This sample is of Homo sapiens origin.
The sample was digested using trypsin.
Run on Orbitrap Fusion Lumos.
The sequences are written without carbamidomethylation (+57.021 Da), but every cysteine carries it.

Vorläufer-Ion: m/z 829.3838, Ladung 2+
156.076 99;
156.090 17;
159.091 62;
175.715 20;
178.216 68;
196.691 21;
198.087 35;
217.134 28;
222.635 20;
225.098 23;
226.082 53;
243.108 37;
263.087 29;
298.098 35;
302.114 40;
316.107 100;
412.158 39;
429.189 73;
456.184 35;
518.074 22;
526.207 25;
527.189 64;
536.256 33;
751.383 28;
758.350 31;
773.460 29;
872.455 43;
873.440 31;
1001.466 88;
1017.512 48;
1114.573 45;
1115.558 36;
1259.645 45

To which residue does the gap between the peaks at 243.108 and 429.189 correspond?
The step is 186.081; tryptophan (W) has residue mass 186.079 and matches it.

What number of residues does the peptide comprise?
14 residues long.

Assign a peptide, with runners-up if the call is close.
QNWDLGSVTDILCH
Conf.: 0.99
Lower-ranked matches: none

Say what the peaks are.
* 156.076 = y(1)
* 159.091 = immonium W
* 225.098 = b(2)-H2O
* 226.082 = b(2)-NH3
* 243.108 = b(2)
* 298.098 = y(2)-H2O
* 302.114 = internal WD
* 316.107 = y(2)
* 412.158 = b(3)-NH3
* 429.189 = b(3)
* 526.207 = b(4)-H2O
* 527.189 = b(4)-NH3
* 758.350 = y(6)
* 1001.466 = b(9)

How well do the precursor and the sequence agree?
theoretical_mz=829.3856; error=-2.1 ppm.

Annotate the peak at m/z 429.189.
Assignment for m/z 429.189: b(3), i.e. the first 3 residues (QNW), charge 1+.